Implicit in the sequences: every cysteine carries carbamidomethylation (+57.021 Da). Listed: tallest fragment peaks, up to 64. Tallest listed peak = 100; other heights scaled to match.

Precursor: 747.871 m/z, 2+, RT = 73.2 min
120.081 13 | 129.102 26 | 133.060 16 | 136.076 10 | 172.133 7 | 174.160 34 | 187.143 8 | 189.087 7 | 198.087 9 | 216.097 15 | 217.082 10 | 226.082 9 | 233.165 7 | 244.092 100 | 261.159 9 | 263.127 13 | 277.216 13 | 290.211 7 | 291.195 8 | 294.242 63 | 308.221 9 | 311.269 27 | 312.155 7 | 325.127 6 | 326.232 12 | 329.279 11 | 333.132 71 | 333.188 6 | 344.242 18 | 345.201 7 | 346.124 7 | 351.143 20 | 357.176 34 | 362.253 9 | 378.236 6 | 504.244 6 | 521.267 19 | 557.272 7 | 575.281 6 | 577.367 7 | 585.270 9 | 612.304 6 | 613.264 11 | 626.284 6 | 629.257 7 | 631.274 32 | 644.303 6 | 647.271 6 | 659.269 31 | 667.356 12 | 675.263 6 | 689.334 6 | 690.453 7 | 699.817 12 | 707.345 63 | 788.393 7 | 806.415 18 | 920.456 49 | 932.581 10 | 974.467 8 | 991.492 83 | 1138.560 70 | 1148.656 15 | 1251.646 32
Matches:
  DQLFANVWSTSAR, probability 0.99
PTMs: none
Bond coverage: 8 of 12
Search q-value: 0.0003
Protein: Secreted aspartic protease 5 (SAP5, P43094)
Taxon: Candida albicans
Observed mass: 1493.727 Da
Residues the ladder does not order: D1-Q2, S9-T10, S11-R13
Marked peaks:
244.092,b2+
991.492,y9+
1138.560,y10+
707.345,y6+
920.456,y8+
357.176,b3+
1251.646,y11+
521.267,y5+
806.415,y7+
216.097,a2+
120.081,F immonium
226.082,b2-H2O+
261.159,int. LF
974.467,b8+
233.165,int. LF-CO
189.087,int. ST
557.272,b5-H2O+
788.393,b7+
504.244,b4+
575.281,b5+
333.188,y3+

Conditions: Source species: Candida albicans. Conditions of this sample: strain: SC5314; material: biofilm-derived extracellular vesicles; medium: RPMI 1640 with HEPES; time: 48 h biofilm growth. The proteins had been digested by trypsin. The mass spectrometer used for acquisition was Q Exactive HF.